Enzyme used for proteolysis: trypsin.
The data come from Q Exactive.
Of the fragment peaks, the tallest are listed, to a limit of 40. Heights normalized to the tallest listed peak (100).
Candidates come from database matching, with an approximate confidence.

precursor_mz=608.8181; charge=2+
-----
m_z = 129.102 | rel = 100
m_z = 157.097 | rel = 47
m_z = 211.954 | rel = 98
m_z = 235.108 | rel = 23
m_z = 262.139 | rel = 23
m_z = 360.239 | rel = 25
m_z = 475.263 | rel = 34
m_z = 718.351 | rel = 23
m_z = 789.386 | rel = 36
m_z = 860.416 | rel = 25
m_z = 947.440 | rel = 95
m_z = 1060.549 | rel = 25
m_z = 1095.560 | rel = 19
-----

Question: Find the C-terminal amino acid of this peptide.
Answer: R = arginine.

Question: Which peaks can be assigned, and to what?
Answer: 360.239 (y3 +KGR), 475.263 (y4 +D), 718.351 (y6 +QD), 789.386 (y7 +A), 860.416 (y8 +A), 947.440 (y9 +S), 1060.549 (y10 +I), 157.097 (b2 +GV), 129.102 (a2)

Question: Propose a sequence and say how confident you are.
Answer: GVISAAQDDKGR
Posterior probability: 99%
Not ruled out: none

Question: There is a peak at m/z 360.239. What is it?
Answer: The ion y3 gives the peak at m/z 360.239; it corresponds to the last 3 residues (KGR), charge 1+.

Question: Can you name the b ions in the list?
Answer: b2.

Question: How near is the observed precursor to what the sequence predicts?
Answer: Error +0.7 ppm vs. calculated m/z 608.8177.